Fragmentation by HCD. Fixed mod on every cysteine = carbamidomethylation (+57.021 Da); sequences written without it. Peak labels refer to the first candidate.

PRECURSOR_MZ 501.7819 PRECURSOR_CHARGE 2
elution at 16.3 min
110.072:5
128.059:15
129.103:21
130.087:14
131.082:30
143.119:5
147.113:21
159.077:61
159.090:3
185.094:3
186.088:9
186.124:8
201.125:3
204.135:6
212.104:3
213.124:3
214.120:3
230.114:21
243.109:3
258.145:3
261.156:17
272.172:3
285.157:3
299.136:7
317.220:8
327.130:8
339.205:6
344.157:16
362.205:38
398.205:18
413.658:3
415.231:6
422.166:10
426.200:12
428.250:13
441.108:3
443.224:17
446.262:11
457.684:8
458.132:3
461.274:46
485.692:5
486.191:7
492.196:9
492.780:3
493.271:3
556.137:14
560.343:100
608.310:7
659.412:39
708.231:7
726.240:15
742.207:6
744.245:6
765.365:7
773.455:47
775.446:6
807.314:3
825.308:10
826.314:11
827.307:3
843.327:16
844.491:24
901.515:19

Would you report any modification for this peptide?
Negative.

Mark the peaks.
y1 +K: 147.11
y2 +G: 204.14
y3 +G: 261.16
y4 +T: 362.21
y5 +V: 461.27
y6 +V: 560.34
y7 +V: 659.41
y8 +N: 773.46
y9 +A: 844.49
y10 +G: 901.52
b2 +TG: 159.08
b3 +A: 230.11
b4 +N: 344.16
b5 +V: 443.22
y1-H2O: 129.10
y1-NH3: 130.09
y2-H2O: 186.12
b3-H2O: 212.10
b4-NH3: 327.13
b5-NH3: 426.20
a2: 131.08
a5: 415.23
parent-H2O(2+): 492.78
parent-NH3(2+): 493.27
internal-AN: 186.09
internal-VT: 201.13
internal-NV: 214.12
internal-GAN: 243.11
internal-VTG: 258.15
internal-ANV: 285.16

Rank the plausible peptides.
- TGANVVVTGGK - 99%

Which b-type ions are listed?
b2, b3, b4 and b5.

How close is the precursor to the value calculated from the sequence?
Theoretical m/z = 501.7826, thus error = -1.3 ppm.

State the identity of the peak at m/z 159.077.
At m/z 159.077 the ion is b2, which denotes the first 2 residues (TG), charge 1+.

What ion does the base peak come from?
mz=560.343; ion=y6; description=the last 6 residues (VVTGGK), charge 1+